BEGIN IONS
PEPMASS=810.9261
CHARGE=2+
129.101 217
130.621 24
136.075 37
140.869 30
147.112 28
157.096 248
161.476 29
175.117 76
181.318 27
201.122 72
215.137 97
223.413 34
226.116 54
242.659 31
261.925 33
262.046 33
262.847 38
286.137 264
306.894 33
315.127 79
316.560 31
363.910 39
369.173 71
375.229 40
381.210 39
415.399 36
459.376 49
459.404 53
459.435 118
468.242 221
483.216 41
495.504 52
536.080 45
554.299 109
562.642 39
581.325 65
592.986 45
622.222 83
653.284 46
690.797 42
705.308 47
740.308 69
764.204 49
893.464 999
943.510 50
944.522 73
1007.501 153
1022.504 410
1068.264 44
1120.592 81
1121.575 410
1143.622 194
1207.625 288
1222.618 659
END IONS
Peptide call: GVEITVEPQSLSFSK (prob. 99%)
Matched intensity: 60%; Cleavages seen: 10 of 14; Residues the ladder does not order: G1-V2, P8-S10, F13-S14
Assigned peaks: 129.10: a2, 147.11: y1, 157.10: b2, 201.12: TV internal, 215.14: IT internal, 226.12: PQ internal, 286.14: b3, 381.21: y3, 468.24: y4, 581.33: y5, 893.46: y8, 1022.50: y9, 1121.58: y10, 1222.62: y11

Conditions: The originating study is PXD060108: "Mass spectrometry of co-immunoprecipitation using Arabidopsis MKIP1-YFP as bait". The sample is from Arabidopsis thaliana. Conditions of this sample: strain: Col-0; extract: anti-YFP co-immunoprecipitate. For digestion, trypsin was used. Instrument of acquisition: Q Exactive. Multiply charged fragments may be listed at their singly charged m/z, since the data were charge-deconvoluted.